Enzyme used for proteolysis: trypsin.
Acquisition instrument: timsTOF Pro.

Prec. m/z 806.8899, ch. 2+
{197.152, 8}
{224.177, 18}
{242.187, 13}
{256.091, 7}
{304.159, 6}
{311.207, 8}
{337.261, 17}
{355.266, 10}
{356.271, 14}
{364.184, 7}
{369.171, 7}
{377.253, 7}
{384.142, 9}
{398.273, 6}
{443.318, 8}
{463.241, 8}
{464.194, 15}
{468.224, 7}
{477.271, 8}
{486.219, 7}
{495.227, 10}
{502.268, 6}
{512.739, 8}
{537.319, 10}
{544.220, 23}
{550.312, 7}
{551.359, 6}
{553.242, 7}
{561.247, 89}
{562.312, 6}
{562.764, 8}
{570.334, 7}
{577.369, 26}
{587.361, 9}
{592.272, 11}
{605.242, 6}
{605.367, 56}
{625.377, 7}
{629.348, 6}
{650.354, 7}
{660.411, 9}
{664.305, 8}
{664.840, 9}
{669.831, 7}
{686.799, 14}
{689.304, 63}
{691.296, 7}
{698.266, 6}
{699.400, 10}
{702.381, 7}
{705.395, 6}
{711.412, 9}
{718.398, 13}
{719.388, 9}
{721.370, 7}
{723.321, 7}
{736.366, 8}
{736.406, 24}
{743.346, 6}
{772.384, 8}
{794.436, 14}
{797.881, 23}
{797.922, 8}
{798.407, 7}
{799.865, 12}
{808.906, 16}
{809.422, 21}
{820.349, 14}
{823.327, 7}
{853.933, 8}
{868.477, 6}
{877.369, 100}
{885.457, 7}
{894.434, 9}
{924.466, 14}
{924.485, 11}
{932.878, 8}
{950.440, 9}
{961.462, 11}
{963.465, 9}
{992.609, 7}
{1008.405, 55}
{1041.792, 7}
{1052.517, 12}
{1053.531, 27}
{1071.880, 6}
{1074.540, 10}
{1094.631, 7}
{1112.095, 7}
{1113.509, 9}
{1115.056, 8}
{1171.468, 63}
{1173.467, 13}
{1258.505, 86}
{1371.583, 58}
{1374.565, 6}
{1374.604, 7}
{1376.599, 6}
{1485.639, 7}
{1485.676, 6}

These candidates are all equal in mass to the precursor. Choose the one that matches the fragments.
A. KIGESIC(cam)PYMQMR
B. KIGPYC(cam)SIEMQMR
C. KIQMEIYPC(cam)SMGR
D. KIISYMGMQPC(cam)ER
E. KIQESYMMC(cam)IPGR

Choice D, KIISYMGMQPC(cam)ER. In terms of matched b and y ions, the counts are 3 for A, 3 for B, 3 for C, 16 for D and 2 for E.

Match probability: 0.99
Marked peaks: {"y7": 877.369, "y4": 561.247, "y10": 1258.505, "y9": 1171.468, "y5": 689.304, "y11": 1371.583, "b5": 605.367, "y8": 1008.405, "a5": 577.369, "b6": 736.406, "y4-NH3": 544.220, "prec-H2O++": 797.881, "b2-H2O": 224.177, "b3-H2O": 337.261, "y3": 464.194, "y6": 820.349, "b8": 924.466, "b2": 242.187, "b6-H2O": 718.398, "b9": 1052.517, "b3": 355.266, "int. ISYM": 495.227, "b5-H2O": 587.361, "b6-NH3": 719.388, "int. IISY": 477.271, "int. ISY": 364.184, "y2": 304.159}